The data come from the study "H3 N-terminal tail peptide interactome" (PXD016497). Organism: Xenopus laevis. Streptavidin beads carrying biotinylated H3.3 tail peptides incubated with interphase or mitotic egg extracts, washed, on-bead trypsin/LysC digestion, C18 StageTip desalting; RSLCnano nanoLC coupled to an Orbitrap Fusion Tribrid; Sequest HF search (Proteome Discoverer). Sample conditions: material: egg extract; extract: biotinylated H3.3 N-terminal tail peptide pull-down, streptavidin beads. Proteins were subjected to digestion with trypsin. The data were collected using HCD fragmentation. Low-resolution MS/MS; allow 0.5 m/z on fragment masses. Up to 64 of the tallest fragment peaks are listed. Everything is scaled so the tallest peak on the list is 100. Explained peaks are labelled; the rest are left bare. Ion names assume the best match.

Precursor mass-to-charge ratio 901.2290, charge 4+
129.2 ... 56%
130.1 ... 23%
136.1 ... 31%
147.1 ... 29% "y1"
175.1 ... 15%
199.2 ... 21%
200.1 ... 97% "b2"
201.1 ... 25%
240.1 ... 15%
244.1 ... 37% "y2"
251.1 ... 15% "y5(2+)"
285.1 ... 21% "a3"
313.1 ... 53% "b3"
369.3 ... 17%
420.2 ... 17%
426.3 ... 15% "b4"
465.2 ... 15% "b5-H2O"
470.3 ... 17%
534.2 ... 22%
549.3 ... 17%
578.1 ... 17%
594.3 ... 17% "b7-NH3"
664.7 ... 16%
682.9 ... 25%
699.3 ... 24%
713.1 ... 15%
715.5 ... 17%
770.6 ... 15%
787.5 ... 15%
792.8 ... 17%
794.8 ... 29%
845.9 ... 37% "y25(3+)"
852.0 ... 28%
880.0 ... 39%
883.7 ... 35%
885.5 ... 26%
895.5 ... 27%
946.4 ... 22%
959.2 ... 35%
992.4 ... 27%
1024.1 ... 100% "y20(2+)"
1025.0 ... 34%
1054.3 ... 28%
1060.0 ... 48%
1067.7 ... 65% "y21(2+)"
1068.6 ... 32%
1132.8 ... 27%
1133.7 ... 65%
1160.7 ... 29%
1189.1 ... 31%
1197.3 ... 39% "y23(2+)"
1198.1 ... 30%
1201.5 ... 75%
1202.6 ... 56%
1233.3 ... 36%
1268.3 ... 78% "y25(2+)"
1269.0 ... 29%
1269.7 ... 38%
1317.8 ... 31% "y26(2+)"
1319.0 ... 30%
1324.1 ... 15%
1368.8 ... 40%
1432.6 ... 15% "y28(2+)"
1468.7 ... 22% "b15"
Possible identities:
1. AQLLGGAQQTVAAQMSPSQFSRPGLHGPTLASVAPK - 90%
Mods: none
Chemical formula: C157H257N47O48S
Calculated mass: 3600.8835 Da
Intensity explained: 34%
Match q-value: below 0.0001
From protein: Protein PAT1 homolog 1 (XELAEV_18035128mg, A0A974CF55)
Location: 187-222